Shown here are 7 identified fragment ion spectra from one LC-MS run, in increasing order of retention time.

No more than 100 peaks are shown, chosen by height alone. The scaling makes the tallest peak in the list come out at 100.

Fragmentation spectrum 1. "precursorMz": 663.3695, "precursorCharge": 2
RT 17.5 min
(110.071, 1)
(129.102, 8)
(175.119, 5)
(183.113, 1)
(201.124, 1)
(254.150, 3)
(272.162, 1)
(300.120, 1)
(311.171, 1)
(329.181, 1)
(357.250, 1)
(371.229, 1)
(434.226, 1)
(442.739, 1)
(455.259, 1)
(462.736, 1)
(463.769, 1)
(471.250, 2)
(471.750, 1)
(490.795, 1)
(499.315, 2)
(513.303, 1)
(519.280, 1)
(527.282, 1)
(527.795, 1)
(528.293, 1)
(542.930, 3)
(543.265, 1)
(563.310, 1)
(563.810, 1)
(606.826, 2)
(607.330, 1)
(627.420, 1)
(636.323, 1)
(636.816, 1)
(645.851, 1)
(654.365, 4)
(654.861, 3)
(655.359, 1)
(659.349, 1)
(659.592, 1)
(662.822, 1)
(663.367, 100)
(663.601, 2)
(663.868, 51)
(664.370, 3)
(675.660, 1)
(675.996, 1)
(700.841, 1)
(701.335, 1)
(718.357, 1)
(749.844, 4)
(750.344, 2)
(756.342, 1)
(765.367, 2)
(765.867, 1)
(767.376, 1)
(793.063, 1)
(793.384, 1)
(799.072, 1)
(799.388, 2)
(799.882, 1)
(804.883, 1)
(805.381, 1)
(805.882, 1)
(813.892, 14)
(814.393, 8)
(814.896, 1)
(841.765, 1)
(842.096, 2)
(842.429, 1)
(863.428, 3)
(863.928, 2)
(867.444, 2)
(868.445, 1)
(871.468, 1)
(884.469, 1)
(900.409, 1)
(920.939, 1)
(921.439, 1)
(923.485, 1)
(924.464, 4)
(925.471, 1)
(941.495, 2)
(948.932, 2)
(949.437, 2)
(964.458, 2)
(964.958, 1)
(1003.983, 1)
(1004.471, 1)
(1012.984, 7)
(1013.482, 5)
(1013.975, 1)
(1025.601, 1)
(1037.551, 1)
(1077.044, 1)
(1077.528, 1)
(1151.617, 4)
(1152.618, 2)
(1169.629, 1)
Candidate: LSALGPGGLNRDR (prob. 0.99)
Chemical formula: C55H96N20O18 | Matched intensity: 65% | Stretches of unproven order: P6-D12
Peak assignments: 663.367 [parent++], 663.868 [parent++ M+1], 175.119 [y1], 1151.617 [b12], 924.464 [y9-NH3], 654.365 [parent-H2O++], 654.861 [parent-H2O++ M+1], 664.370 [parent++ M+2], 254.150 [b3-H2O], 867.444 [y8-NH3], 471.250 [y9++], 1152.618 [b12 M+1], 941.495 [y9], 606.826 [y12++], 543.265 [y4-NH3], 442.739 [y8++], 272.162 [b3], 563.310 [y11++], 527.795 [y10++], 655.359 [parent-H2O++ M+2], 462.736 [y9-NH3++], 925.471 [y9-NH3 M+1], 884.469 [y8], 1037.551 [y10-NH3], 434.226 [y8-NH3++], 183.113 [b2-H2O], 201.124 [b2], 563.810 [y11++ M+1], 329.181 [internal-SALG], 607.330 [y12++ M+1], 471.750 [y9++ M+1], 528.293 [y10++ M+1], 868.445 [y8-NH3 M+1], 519.280 [y10-NH3++], 923.485 [y9-H2O]

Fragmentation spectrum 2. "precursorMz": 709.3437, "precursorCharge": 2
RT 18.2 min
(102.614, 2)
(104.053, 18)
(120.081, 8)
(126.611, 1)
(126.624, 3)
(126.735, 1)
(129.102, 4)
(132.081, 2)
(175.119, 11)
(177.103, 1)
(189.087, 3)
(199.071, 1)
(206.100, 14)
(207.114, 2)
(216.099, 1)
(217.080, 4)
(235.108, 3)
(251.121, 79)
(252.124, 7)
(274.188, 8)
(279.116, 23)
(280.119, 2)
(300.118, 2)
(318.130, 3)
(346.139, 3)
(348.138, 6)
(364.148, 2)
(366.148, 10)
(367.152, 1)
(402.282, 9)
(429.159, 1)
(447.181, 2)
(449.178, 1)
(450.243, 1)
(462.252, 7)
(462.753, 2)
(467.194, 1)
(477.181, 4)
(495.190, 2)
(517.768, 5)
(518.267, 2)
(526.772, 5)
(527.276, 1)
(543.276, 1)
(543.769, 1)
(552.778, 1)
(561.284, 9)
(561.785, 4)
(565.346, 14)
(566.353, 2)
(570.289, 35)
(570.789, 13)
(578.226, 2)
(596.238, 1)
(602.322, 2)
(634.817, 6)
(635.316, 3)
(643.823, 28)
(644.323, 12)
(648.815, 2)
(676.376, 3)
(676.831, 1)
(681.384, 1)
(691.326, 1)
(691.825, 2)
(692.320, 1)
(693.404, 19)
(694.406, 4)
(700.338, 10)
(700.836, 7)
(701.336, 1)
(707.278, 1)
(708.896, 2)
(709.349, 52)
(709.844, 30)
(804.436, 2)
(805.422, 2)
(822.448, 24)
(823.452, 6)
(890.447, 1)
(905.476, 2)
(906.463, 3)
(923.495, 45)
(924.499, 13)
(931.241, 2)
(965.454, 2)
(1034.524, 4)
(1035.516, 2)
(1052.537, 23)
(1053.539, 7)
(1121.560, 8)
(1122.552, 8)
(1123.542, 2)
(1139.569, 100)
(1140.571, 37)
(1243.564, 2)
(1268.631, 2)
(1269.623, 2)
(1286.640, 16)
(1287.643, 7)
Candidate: MFSETEQYKVR (prob. 0.99)
Chemical formula: C62H96N16O20S | Matched intensity: 81% | Stretches of unproven order: none
Peak assignments: 1139.569 [y9], 251.121 [a2], 923.495 [y7], 1140.571 [y9 M+1], 570.289 [y9++], 643.823 [y10++], 822.448 [y6], 279.116 [b2], 1052.537 [y8], 693.404 [y5], 104.053 [imm(M)], 1286.640 [y10], 565.346 [y4], 924.499 [y7 M+1], 570.789 [y9++ M+1], 644.323 [y10++ M+1], 175.119 [y1], 700.338 [parent-H2O++], 366.148 [b3], 402.282 [y3], 561.284 [y9-H2O++], 1121.560 [y9-H2O], 120.081 [imm(F)], 274.188 [y2], 462.252 [y7++], 1287.643 [y10 M+1], 1053.539 [y8 M+1], 700.836 [parent-H2O++ M+1], 252.124 [a2 M+1], 823.452 [y6 M+1], 348.138 [b3-H2O], 634.817 [y10-H2O++], 526.772 [y8++], 517.768 [y8-H2O++], 561.785 [y9-H2O++ M+1], 694.406 [y5 M+1], 477.181 [b4-H2O], 1034.524 [y8-H2O], 635.316 [y10-H2O++ M+1], 235.108 [internal-FS], 318.130 [internal-SET], 346.139 [internal-FSE-H2O], 906.463 [y7-NH3], 676.376 [y5-NH3], 462.753 [y7++ M+1], 495.190 [b4], 805.422 [y6-NH3], 280.119 [b2 M+1], 566.353 [y4 M+1], 207.114 [internal-FS-CO], 578.226 [b5-H2O], 518.267 [y8-H2O++ M+1], 905.476 [y7-H2O], 300.118 [internal-SET-H2O], 1269.623 [y10-NH3], 1243.564 [b10], 1268.631 [y10-H2O], 364.148 [internal-FSE], 804.436 [y6-H2O], 596.238 [b5], 527.276 [y8++ M+1], 701.336 [parent-H2O++ M+2], 467.194 [a4], 367.152 [b3 M+1]

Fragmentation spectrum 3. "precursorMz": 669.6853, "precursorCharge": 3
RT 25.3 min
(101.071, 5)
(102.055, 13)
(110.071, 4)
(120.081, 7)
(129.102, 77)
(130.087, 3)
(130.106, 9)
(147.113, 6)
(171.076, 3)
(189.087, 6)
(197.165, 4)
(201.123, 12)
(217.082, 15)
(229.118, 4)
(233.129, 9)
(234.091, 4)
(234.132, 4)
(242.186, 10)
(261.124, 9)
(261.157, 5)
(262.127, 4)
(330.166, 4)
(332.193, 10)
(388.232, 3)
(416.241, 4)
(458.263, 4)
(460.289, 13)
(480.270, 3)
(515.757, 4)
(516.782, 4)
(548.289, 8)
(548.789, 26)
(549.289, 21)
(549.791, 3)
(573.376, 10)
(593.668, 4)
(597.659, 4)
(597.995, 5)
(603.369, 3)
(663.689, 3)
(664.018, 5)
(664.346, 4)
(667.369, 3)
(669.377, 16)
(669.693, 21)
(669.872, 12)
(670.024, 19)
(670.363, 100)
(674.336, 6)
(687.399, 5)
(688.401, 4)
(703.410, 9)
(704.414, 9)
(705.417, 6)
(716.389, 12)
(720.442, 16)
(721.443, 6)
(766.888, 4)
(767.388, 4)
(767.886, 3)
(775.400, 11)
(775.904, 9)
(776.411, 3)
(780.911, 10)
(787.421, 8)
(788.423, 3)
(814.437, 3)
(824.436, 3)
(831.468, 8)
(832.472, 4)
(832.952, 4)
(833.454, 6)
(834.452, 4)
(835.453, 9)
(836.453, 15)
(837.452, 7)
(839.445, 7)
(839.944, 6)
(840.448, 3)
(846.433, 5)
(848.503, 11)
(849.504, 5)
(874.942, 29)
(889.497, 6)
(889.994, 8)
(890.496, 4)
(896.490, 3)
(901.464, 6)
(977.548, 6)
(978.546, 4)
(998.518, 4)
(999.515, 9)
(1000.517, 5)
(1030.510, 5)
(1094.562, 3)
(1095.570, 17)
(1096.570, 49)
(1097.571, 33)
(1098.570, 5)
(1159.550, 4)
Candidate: TDLKSELNEEQFIKANK (prob. 0.99)
Chemical formula: C87H143N23O31 | Matched intensity: 39% | Stretches of unproven order: T1-D2, S5-E6
Peak assignments: 129.102 [y1-H2O], 720.442 [y6], 217.082 [b2], 460.289 [y4], 102.055 [imm(E)], 775.400 [y13++], 848.503 [y7], 332.193 [y3], 573.376 [y5], 130.106 [y1-H2O M+1], 703.410 [y6-NH3], 775.904 [y13++ M+1], 831.468 [y7-NH3], 787.421 [b7], 120.081 [imm(F)], 839.445 [y14++], 839.944 [y14++ M+1], 977.548 [y8], 901.464 [b8], 674.336 [b6], 189.087 [a2], 147.113 [y1], 721.443 [y6 M+1], 101.071 [imm(Q)], 261.157 [y2], 664.018 [parent-NH3+++], 1030.510 [b9], 849.504 [y7 M+1], 597.995 [y15+++ M+1], 330.166 [b3], 767.388 [y13-NH3++ M+1], 832.472 [y7-NH3 M+1], 515.757 [b9++], 416.241 [y7-NH3++], 978.546 [y8 M+1], 597.659 [y15+++], 766.888 [y13-NH3++], 1159.550 [b10], 458.263 [b4], 776.411 [y13++ M+2], 130.087 [y1-NH3], 840.448 [y14++ M+2], 663.689 [parent-H2O+++], 767.886 [y13-NH3++ M+2], 788.423 [b7 M+1], 480.270 [y8-H2O++], 667.369 [y11++]

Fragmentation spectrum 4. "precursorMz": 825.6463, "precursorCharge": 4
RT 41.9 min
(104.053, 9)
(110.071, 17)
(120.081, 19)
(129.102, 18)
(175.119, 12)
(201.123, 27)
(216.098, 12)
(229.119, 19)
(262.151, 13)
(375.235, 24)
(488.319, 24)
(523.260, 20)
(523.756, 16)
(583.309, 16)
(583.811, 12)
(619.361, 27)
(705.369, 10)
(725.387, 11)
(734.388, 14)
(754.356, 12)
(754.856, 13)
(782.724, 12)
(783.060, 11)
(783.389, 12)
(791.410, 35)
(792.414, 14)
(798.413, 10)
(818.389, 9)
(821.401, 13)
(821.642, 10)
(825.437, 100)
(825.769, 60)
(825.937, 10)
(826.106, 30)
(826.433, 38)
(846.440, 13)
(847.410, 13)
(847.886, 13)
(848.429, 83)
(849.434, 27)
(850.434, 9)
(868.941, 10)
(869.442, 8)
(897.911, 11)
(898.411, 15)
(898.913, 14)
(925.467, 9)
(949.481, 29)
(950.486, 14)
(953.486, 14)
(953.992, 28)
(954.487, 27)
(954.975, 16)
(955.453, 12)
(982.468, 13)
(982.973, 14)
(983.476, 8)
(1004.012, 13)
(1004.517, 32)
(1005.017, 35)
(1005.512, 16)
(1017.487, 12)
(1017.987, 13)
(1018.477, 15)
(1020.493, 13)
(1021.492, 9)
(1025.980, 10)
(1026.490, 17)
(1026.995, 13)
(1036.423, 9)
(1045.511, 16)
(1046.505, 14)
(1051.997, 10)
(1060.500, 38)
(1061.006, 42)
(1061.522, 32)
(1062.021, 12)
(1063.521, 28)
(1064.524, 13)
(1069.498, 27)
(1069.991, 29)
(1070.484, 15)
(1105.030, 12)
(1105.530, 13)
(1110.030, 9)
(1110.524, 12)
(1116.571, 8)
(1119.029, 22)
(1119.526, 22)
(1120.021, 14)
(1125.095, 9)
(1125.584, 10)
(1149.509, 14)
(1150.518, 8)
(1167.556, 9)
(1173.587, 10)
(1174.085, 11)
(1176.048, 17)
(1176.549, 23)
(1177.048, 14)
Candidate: DLMDSKGSDSLVEALRMDSSVNTGGDMLLSR (prob. 0.99)
Chemical formula: C133H227N39O52S3 | Matched intensity: 49% | Stretches of unproven order: D1-L2, M3-S10, E13-D18
Peak assignments: 848.429 [y8], 1061.006 [b20-H2O++ M+1], 1060.500 [b20-H2O++], 791.410 [y7], 1069.991 [b20++ M+1], 949.481 [y9], 1063.521 [y10], 619.361 [y5], 1069.498 [b20++], 849.434 [y8 M+1], 201.123 [a2], 375.235 [y3], 488.319 [y4], 1176.549 [b22++ M+1], 1119.526 [b21++ M+1], 1119.029 [b21++], 523.260 [y10-H2O++], 229.119 [b2], 1176.048 [b22++], 1026.490 [y19++], 1045.511 [y10-H2O], 1070.484 [b20++ M+2], 1046.505 [y10-H2O M+1], 1149.509 [b11], 792.414 [y7 M+1], 982.973 [b18++ M+1], 1120.021 [b21++ M+2], 1177.048 [b22++ M+2], 734.388 [y6], 950.486 [y9 M+1], 262.151 [y2], 1064.524 [y10 M+1], 1026.995 [y19++ M+1], 1017.987 [y19-H2O++ M+1], 982.468 [b18++], 216.098 [internal-NT], 1017.487 [y19-H2O++], 1110.524 [b21-H2O++ M+1], 175.119 [y1], 1025.980 [b19++], 1036.423 [b10], 1110.030 [b21-H2O++], 850.434 [y8 M+2], 104.053 [imm(M)], 1150.518 [b11 M+1], 983.476 [b18++ M+2]

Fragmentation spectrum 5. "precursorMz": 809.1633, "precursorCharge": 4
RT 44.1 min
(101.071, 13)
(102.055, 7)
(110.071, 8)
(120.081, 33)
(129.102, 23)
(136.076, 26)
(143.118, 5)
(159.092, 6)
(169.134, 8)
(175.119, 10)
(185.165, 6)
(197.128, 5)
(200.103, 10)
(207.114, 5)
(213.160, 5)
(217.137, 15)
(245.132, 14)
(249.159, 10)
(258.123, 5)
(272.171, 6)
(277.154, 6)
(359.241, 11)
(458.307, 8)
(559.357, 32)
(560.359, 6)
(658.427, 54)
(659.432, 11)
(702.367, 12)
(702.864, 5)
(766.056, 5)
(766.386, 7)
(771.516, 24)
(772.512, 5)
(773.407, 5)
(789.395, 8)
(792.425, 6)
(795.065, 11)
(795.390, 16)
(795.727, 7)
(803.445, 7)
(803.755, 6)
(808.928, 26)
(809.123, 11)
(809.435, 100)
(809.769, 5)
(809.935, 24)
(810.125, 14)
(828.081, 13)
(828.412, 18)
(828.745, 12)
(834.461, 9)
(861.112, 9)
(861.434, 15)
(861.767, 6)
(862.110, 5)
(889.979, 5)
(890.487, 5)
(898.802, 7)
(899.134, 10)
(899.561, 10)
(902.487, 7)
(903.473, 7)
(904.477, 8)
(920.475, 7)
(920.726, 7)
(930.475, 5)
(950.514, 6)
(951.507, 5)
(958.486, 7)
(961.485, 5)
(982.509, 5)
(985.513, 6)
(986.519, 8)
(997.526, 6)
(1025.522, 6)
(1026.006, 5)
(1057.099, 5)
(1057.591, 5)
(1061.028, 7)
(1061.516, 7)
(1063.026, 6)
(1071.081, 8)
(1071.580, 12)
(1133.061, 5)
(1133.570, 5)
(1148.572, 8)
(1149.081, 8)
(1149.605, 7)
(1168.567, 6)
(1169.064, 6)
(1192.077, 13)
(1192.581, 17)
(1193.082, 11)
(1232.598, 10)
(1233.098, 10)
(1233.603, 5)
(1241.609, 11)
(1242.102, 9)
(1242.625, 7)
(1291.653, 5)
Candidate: FSFSALVVSGDMEGRVGFGFGKANEVADAIR (prob. 0.90)
Chemical formula: C144H221N39O44S | Matched intensity: 27% | Stretches of unproven order: F1-A5, G10-M12, E13-K22, A23-N24, E25-D28, A29-I30
Peak assignments: 120.081 [imm(F)], 828.412 [y24+++ M+1], 1192.581 [y23++ M+1], 861.434 [b17-H2O++], 828.081 [y24+++], 1192.077 [y23++], 828.745 [y24+++ M+2], 1193.082 [y23++ M+2], 795.065 [y23+++], 359.241 [y3], 1241.609 [b12], 1232.598 [y24-H2O++], 899.134 [y26+++ M+1], 175.119 [y1], 1233.098 [y24-H2O++ M+1], 861.112 [y25+++], 1148.572 [y22++], 1149.081 [y22++ M+1], 920.475 [b9-H2O], 766.386 [y22+++ M+1], 958.486 [y9], 102.055 [imm(E)], 898.802 [y26+++], 766.056 [y22+++], 1233.603 [y24-H2O++ M+2], 207.114 [a2], 773.407 [y7]
Probable co-eluting peptide: LMVGTGKFPSNESMKEALEASGAQIVTVALR, 4+, precursor 809.43. Ions: 245.132 [b2], 458.307 [y4], 559.357 [y5], 658.427 [y6], 771.516 [y7], 834.461 [b8]

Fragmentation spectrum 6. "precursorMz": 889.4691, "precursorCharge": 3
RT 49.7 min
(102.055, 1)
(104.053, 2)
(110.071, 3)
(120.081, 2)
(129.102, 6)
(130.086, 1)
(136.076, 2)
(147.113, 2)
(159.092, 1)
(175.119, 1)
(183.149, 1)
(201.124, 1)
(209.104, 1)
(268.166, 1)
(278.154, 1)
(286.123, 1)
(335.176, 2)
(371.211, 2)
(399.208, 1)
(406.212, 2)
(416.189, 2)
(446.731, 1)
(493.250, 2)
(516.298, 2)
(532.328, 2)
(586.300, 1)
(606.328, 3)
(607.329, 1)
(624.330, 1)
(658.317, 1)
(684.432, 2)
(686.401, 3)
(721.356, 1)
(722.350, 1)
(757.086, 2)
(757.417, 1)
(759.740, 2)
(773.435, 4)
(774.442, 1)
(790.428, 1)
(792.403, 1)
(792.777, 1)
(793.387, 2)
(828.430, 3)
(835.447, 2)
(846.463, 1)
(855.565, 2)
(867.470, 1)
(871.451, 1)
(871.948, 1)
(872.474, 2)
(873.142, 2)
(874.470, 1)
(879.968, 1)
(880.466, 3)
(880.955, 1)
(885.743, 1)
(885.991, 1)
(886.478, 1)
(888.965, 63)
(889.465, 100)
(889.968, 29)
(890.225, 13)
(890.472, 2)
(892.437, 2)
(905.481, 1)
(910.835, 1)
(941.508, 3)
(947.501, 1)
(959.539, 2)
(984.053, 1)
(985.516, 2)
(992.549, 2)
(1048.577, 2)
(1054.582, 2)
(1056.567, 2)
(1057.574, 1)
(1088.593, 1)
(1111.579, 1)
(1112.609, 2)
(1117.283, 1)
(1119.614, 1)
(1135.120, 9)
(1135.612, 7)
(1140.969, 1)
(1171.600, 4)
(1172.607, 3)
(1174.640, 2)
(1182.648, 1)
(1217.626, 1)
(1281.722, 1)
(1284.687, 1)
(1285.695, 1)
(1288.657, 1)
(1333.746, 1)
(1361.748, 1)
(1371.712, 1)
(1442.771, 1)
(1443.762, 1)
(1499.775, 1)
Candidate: LKSELLPYAYSIAEESVSGLPMIR (prob. 0.90)
Chemical formula: C121H196N28O37S | Matched intensity: 7% | Stretches of unproven order: L1-L6, P7-I12, S16-V17, G19-L20, P21-I23
Peak assignments: 773.435 [y7], 686.401 [y6], 516.298 [y4], 136.076 [imm(Y)], 959.539 [y9], 104.053 [imm(M)], 684.432 [b6], 1088.593 [y10], 175.119 [y1], 1288.657 [y12], 947.501 [b17++], 1217.626 [y11], 1361.748 [b12-NH3], 774.442 [y7 M+1], 102.055 [imm(E)]
Probable co-eluting peptide: SRGDLETLLADLSAGMK, 2+, precursor 888.96. Ions: 147.113 [y1], 278.154 [y2], 335.176 [y3], 406.212 [y4], 416.189 [b4], 493.250 [y5], 606.328 [y6], 658.317 [b6], 721.356 [y7], 905.481 [y9], 1056.567 [b10], 1119.614 [y11], 1171.600 [b11], 1284.687 [b12], 1371.712 [b13], 1499.775 [b15]

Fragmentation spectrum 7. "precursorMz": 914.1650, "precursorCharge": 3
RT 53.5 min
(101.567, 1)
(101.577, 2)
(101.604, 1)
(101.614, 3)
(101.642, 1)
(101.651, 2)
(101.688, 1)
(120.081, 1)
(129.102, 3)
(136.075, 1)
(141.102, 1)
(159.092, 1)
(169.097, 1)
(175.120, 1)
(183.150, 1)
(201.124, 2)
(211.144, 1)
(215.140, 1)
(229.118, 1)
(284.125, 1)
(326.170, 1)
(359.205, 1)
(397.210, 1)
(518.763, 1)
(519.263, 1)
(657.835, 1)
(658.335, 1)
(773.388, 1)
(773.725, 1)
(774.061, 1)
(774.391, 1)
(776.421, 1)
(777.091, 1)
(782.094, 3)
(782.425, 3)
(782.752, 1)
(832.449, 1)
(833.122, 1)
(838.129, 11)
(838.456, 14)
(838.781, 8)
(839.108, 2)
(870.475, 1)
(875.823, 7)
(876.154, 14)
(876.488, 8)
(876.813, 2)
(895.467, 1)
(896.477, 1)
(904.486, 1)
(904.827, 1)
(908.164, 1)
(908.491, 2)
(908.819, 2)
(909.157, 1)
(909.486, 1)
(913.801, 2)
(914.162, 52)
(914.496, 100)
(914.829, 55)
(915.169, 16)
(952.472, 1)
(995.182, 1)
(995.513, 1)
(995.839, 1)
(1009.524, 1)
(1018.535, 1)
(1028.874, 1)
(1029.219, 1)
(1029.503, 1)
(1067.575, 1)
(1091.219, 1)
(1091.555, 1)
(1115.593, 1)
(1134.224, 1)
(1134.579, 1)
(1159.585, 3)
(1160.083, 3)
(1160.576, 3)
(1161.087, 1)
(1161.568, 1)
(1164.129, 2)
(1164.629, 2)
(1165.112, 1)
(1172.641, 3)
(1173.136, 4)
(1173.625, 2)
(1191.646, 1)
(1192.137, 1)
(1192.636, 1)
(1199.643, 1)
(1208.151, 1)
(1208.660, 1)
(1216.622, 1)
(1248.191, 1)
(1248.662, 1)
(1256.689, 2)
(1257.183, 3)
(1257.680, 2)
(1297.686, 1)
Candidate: DLPAPIVISEAIRLSERFSSAESPR (prob. 0.90)
Chemical formula: C120H198N34O39 | Matched intensity: 79% | Stretches of unproven order: P5-I6, V7-E16, R17-E22, S23-P24
Peak assignments: 914.496 [parent+++ M+1], 914.829 [parent+++ M+2], 914.162 [parent+++], 915.169 [parent+++ M+3], 838.456 [y23+++ M+1], 876.154 [y24+++ M+1], 838.129 [y23+++], 876.488 [y24+++ M+2], 875.823 [y24+++], 1173.136 [y21++ M+1], 1172.641 [y21++], 1257.183 [y23++ M+1], 908.819 [parent-NH3+++ M+1], 201.124 [a2], 908.491 [parent-NH3+++], 1164.629 [y21-NH3++ M+1], 1164.129 [y21-NH3++], 1256.689 [y23++], 1257.680 [y23++ M+2], 359.205 [y3], 1208.660 [y22++ M+1], 326.170 [b3], 909.486 [parent-NH3+++ M+3], 1208.151 [y22++], 1191.646 [b22++], 120.081 [imm(F)], 229.118 [b2], 175.120 [y1], 1009.524 [y18-NH3++], 909.157 [parent-NH3+++ M+2], 397.210 [b4], 908.164 [parent-H2O+++], 952.472 [y17-H2O++], 1248.191 [y23-NH3++], 1199.643 [y22-NH3++], 519.263 [y9++ M+1], 1067.575 [y19++], 1115.593 [y20-NH3++], 518.763 [y9++]

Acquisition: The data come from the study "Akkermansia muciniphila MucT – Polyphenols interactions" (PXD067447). Origin (species): Akkermansia muciniphila ATCC BAA-835. Sample conditions: strain: MucT (ATCC BAA-835); material: cells; medium: basal medium; treatment: vehicle control; time: 12 h. Protease used: trypsin. Acquired on Orbitrap Exploris 480 with HCD.